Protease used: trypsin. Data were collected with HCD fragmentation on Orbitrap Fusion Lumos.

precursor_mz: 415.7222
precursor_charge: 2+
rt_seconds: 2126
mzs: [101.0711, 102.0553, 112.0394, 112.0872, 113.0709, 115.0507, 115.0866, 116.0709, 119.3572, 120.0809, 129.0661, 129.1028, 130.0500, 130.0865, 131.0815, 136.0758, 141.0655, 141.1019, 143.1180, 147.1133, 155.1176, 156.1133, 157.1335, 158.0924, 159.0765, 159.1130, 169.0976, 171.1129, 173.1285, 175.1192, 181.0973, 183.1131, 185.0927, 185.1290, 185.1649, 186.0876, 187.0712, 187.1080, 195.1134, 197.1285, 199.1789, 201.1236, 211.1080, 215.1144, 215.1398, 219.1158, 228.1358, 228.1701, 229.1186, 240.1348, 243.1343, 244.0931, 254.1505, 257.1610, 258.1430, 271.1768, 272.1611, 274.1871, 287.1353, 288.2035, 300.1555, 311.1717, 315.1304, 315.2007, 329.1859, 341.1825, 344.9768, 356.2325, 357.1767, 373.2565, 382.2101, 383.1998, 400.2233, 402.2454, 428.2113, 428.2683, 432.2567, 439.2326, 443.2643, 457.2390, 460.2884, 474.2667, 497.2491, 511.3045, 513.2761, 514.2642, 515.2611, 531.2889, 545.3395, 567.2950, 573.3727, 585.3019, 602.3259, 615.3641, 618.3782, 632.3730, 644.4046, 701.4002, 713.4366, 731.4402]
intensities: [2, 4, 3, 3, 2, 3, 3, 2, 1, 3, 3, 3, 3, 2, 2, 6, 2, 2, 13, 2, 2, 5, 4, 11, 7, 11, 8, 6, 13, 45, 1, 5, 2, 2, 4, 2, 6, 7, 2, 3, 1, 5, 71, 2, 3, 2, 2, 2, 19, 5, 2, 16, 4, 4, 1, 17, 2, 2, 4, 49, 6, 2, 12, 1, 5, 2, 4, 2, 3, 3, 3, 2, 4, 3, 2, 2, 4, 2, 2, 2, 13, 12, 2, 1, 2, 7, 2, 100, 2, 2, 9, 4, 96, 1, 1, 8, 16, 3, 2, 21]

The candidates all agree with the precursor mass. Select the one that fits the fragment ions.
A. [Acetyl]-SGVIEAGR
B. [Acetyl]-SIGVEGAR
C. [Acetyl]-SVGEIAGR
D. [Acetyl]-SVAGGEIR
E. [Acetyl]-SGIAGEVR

D: [Acetyl]-SVAGGEIR.

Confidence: 99%
Fragment matches: y(5) at 531.2889, y(6) at 602.3259, b(2)-H2O at 211.1080, y(2) at 288.2035, y(1) at 175.1192, b(2) at 229.1186, y(2)-NH3 at 271.1768, internal-GGE at 244.0931, internal-VA-CO at 143.1180, y(4) at 474.2667, internal-AGGE at 315.1304, y(1)-NH3 at 158.0924, internal-GE-CO at 159.0765, y(5)-NH3 at 514.2642, internal-VA at 171.1129, internal-GE at 187.0712, b(3) at 300.1555, a(2) at 201.1236, a(1) at 102.0553, y(3)-NH3 at 400.2233, y(6)-NH3 at 585.3019, internal-AG at 129.0661, y(7) at 701.4002, b(1) at 130.0500, R-NH3 immonium at 112.0872, internal-GG at 115.0507, b(4) at 357.1767, internal-EI-CO at 215.1398, y(4)-NH3 at 457.2390, a(3) at 272.1611, internal-AGG at 186.0876, internal-AG-CO at 101.0711, internal-VAG at 228.1358, internal-EI at 243.1343, y(5)-H2O at 513.2761